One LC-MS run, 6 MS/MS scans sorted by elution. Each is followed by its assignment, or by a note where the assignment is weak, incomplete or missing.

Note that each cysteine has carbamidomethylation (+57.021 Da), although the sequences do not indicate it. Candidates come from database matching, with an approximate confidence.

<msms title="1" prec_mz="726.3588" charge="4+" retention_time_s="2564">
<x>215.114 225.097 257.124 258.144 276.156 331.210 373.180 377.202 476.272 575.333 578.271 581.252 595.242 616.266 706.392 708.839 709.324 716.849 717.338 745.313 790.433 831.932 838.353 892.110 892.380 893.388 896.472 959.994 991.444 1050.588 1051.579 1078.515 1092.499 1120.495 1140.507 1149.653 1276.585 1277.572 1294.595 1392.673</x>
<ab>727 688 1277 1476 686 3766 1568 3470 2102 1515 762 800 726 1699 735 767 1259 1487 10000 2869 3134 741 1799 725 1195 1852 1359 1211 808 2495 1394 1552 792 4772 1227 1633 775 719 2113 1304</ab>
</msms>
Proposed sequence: MPSHQGAEQQQQQHHVFISQVVTEK picked at isotope +1
Confidence: fairly confident
Formula: C124H193N39O40S; Calculated mass: 2900.3988 Da; Explained intensity: 32%; Bond coverage: 8 of 24
Identified fragments: {"276.156": "y2", "377.202": "y3", "476.272": "y4", "790.433": "y7", "1050.588": "y9", "1149.653": "y10", "581.252": "b5", "838.353": "b8", "258.144": "y2-H2O", "831.932": "y14-NH3²⁺", "959.994": "y16-NH3²⁺", "991.444": "b17-NH3²⁺", "257.124": "internal QGA", "578.271": "internal PSHQGA"}

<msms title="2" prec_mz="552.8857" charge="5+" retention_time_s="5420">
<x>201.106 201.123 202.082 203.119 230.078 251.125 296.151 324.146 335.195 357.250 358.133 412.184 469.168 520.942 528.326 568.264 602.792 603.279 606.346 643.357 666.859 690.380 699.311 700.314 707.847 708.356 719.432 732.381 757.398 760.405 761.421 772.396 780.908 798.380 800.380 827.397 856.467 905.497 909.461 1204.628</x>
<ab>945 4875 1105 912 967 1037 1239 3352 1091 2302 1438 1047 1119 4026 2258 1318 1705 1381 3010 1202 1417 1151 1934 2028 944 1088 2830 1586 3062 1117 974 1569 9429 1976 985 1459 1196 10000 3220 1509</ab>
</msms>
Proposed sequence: SLLSNVEGDNAVPMQHNNRPTQPLK picked at isotope +1
Confidence: tentative
Identified fragments: {"357.250": "y3", "666.859": "y11²⁺", "732.381": "y12²⁺", "780.908": "y13²⁺", "520.942": "y13³⁺", "201.123": "b2", "772.396": "y13-NH3²⁺", "358.133": "internal GDNA"}

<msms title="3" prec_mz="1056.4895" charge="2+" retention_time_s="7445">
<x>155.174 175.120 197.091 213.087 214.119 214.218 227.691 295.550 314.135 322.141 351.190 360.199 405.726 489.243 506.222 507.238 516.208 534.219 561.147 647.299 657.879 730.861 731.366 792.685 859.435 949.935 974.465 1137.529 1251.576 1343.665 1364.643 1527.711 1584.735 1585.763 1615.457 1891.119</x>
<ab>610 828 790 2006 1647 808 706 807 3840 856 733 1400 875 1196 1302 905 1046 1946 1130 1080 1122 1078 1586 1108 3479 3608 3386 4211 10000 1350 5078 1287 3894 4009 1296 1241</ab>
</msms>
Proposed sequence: VNPDTGYINYDQLEENAR picked at isotope +1
Confidence: fairly confident
Formula: C90H135N25O34; Calculated mass: 2109.9603 Da; Explained intensity: 67%; Bond coverage: 12 of 17
Identified fragments: {"175.120": "y1", "360.199": "y3", "489.243": "y4", "731.366": "y6", "859.435": "y7", "1251.576": "y10", "1364.643": "y11", "1527.711": "y12", "1584.735": "y13", "214.119": "b2", "974.465": "b9", "1137.529": "b10", "197.091": "b2-NH3", "213.087": "internal PD", "314.135": "internal PDT", "322.141": "internal TGY", "506.222": "internal INYD", "534.219": "internal PDTGY"}

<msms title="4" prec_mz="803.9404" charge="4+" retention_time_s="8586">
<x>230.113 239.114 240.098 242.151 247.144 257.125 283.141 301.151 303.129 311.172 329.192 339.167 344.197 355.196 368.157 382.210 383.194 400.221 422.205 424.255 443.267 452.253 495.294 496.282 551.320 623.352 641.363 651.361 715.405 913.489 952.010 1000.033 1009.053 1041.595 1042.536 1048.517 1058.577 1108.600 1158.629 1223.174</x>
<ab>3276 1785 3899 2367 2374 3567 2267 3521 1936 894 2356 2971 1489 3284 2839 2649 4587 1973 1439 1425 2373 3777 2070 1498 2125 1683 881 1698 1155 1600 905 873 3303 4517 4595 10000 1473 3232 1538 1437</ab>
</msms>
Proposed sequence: QTAVLQQQVTVNTEELKGTEVQLTELRR picked at isotope +1
Confidence: fairly confident
Formula: C136H235N41O48; Calculated mass: 3210.7208 Da; Explained intensity: 33%; Bond coverage: 7 of 27
Identified fragments: {"651.361": "y11²⁺", "715.405": "y12²⁺", "1108.600": "y19²⁺", "230.113": "b2", "301.151": "b3", "400.221": "b4", "641.363": "b6", "329.192": "y5-NH3²⁺", "1000.033": "y17-NH3²⁺", "283.141": "b3-H2O", "382.210": "b4-H2O", "383.194": "b4-NH3", "495.294": "b5-H2O", "496.282": "b5-NH3", "623.352": "b6-H2O"}

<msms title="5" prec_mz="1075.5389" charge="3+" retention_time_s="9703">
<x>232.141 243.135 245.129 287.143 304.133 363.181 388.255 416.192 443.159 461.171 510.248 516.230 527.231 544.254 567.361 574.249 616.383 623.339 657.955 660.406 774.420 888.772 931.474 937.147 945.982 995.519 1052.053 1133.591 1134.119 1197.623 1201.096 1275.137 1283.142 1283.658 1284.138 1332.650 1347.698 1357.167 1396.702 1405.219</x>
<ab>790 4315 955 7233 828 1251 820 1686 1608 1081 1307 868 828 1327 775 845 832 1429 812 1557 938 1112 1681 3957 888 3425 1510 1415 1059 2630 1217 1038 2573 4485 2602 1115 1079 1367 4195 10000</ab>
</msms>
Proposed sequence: (+42.01)-MIEPFGNQYIVARPVYSTNAFEENHKK
Confidence: fairly confident
Formula: C146H218N38O43S; Calculated mass: 3223.5761 Da; Explained intensity: 62%; Bond coverage: 9 of 26
Identified fragments: {"931.474": "y7", "945.982": "y16²⁺", "995.519": "y17²⁺", "1052.053": "y18²⁺", "1133.591": "y19²⁺", "1197.623": "y20²⁺", "1283.142": "y22²⁺", "1405.219": "y24²⁺", "937.147": "y24³⁺", "287.143": "b2", "416.192": "b3", "1347.698": "y23-H2O²⁺", "1396.702": "y24-NH3²⁺", "243.135": "internal IE", "245.129": "internal PF", "544.254": "internal PFGNQ"}

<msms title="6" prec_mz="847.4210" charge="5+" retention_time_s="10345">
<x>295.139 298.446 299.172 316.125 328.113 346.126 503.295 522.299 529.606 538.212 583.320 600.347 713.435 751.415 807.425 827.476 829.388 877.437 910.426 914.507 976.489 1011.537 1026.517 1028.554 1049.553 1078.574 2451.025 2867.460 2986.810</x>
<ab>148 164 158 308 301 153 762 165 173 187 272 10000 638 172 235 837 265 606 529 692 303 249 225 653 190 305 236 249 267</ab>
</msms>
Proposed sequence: QVKDNENVVN(+0.98)EYSSELEKHQLYIDETVNSNIPTNLR
Confidence: doubtful
Other possibilities: QVKDNENVVNEYSSELEKHQLYIDETVNSNIPTNLR picked at isotope +1 - doubtful; QVKDNENVVNEYSSELEKHQ(+0.98)LYIDETVNSNIPTNLR - doubtful
Identified fragments for the leading candidate: {"503.295": "y4", "600.347": "y5", "713.435": "y6", "827.476": "y7", "914.507": "y8", "1028.554": "y9", "1026.517": "b9", "583.320": "y5-NH3", "1011.537": "y9-NH3", "910.426": "b8-NH3", "316.125": "internal NSN", "328.113": "internal DET-H2O", "346.126": "internal DET"}

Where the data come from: This sample is of Homo sapiens origin. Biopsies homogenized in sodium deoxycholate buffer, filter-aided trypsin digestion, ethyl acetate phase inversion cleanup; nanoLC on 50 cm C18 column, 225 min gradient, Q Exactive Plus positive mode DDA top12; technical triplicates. The sample: material: colon mucosa biopsy; clinical group: rheumatoid arthritis, gastrointestinal healthy; method: label-free LC-MS/MS, Q Exactive Plus, positive DDA. The protein sample was treated with trypsin for digestion. These are HCD spectra.